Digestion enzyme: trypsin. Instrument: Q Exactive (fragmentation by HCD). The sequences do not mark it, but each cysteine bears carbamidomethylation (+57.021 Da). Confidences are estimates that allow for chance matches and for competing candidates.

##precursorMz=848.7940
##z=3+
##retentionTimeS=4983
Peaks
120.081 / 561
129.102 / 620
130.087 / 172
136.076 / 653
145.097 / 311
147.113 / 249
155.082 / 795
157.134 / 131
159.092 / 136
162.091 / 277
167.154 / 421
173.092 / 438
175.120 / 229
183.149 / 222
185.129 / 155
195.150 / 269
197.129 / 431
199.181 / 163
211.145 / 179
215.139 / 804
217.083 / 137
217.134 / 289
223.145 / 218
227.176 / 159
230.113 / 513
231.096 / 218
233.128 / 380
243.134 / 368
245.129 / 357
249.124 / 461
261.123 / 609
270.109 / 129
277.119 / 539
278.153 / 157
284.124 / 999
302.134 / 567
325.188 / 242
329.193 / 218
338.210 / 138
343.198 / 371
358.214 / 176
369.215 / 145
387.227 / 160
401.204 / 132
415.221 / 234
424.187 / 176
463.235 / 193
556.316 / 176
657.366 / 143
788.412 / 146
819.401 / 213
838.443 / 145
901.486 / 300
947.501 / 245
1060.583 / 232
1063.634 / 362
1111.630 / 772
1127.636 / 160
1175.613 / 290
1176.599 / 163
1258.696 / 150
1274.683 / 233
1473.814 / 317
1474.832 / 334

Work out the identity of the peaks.
ion	m/z
y1-H2O	129.102
y1-NH3	130.087
a2	145.097
y1	147.113
b2-H2O	155.082
b2	173.092
y2-NH3	261.123
y2	278.153
b3-H2O	284.124
b3	302.134
int LTQ-H2O	325.188
int LTQ	343.198
a4	387.227
y7-H2O^2	401.204
b4	415.221
y4	463.235
y7	819.401
y8	947.501
y9	1060.583
y10	1175.613
y11	1274.683

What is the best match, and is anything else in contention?
ATEILTQIASELVDIKNELANMK (high)

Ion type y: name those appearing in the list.
y1, y2, y4, y7, y8, y9, y10 and y11.